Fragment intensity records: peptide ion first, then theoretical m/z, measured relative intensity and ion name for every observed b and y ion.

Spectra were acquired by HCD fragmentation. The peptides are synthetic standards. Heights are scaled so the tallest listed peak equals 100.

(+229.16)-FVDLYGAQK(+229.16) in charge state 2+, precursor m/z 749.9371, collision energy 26
376.276,17 (y1)
377.239,33 (b1)
476.307,33 (b2)
591.334,100 (b3)
632.393,50 (y4)
704.418,33 (b4)
795.456,33 (y5)
867.481,33 (b5)
908.540,83 (y6)
1023.567,33 (y7)
1122.636,33 (y8)

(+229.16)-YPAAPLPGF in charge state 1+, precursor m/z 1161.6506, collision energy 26
320.160,22 (y3)
393.234,31 (b1)
433.245,1 (y4)
490.286,3 (b2)
530.297,15 (y5)
561.323,21 (b3)
601.334,6 (y6)
632.361,100 (b4)
729.413,8 (b5)
769.424,54 (y8)
842.497,90 (b6)
939.550,1 (b7)
996.572,7 (b8)

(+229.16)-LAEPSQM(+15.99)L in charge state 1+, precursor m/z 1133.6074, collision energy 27
279.137,3 (y2)
343.254,16 (b1)
407.196,2 (y3)
414.291,19 (b2)
494.228,2 (y4)
543.334,100 (b3)
591.281,31 (y5)
640.387,4 (b4)
720.323,2 (y6)
727.419,6 (b5)
791.360,1 (y7)
855.477,11 (b6)
1002.513,4 (b7)

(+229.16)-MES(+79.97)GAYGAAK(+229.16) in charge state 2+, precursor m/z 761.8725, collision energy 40
361.211,54 (b1)
376.276,100 (y1)
447.313,37 (y2)
490.253,41 (b2)
518.350,12 (y3)
575.371,42 (y4)
738.435,34 (y5)
809.472,9 (y6)
866.493,15 (y7)

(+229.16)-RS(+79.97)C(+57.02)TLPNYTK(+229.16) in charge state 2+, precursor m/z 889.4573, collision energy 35
376.276,52 (y1)
386.271,50 (b1)
477.323,29 (y2)
640.387,16 (y3)
754.430,10 (y4)
851.482,100 (y5)
927.432,7 (b5)
964.567,16 (y6)
1065.614,7 (y7)
1225.645,11 (y8)

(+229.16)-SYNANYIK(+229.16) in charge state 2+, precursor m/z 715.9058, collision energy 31
317.202,42 (b1)
376.276,100 (y1)
480.266,28 (b2)
489.360,41 (y2)
594.308,38 (b3)
652.423,31 (y3)
665.346,35 (b4)
766.466,42 (y4)
779.389,46 (b5)
837.503,31 (y5)
942.452,62 (b6)
951.546,33 (y6)
1055.536,63 (b7)
1114.609,39 (y7)